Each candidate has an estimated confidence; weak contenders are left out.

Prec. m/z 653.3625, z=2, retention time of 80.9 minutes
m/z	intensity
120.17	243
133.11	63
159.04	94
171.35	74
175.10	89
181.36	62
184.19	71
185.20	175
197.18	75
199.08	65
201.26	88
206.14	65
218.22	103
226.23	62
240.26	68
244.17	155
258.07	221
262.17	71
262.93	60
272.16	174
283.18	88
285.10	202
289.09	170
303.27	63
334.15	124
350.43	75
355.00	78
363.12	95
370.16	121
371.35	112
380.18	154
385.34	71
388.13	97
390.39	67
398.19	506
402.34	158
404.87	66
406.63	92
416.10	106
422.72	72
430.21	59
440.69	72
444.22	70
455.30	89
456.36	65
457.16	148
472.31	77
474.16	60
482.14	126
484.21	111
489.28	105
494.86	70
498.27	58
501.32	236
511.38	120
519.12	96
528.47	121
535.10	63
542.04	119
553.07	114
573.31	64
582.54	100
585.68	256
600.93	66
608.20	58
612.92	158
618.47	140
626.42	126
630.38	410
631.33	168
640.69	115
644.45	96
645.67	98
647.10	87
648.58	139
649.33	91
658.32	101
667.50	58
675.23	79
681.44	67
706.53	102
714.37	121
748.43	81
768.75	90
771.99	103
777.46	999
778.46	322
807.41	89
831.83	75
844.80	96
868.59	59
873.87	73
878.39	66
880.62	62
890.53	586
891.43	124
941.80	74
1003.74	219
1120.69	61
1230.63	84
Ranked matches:
1. GSGTLLFEVLNR - 99%
Mods: none
Elemental formula: C58H96N16O18
Monoisotopic mass: 1304.7089 Da
Error: +1.2 ppm
Share of listed intensity explained: 42%
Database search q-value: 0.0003
Neutral mass: 1304.710 Da
Order not fixed by the main ion series: G1-G3
Ion assignments: 175.10 (y1), 289.09 (y2), 402.34 (y3), 501.32 (y4), 630.38 (y5), 777.46 (y6), 890.53 (y7), 1003.74 (y8), 553.07 (y9^2+), 303.27 (b4), 416.10 (b5), 272.16 (y2-NH3), 184.19 (b3-H2O), 285.10 (b4-H2O), 398.19 (b5-H2O), 511.38 (b6-H2O), 658.32 (b7-H2O), 644.45 (p-H2O^2+), 120.17 (F immonium), 631.33 (y5 M+1), 778.46 (y6 M+1), 891.43 (y7 M+1)

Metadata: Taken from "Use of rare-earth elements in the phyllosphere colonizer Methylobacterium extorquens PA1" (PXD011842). Sample: Methylorubrum extorquens PA1. Recorded for this sample: strain: PA1; material: bacterial cells; setting: in planta (Arabidopsis thaliana phyllosphere). The protease here was trypsin. Instrument: Orbitrap Fusion, HCD. Fragment masses are of low resolution, good to about 0.5 m/z.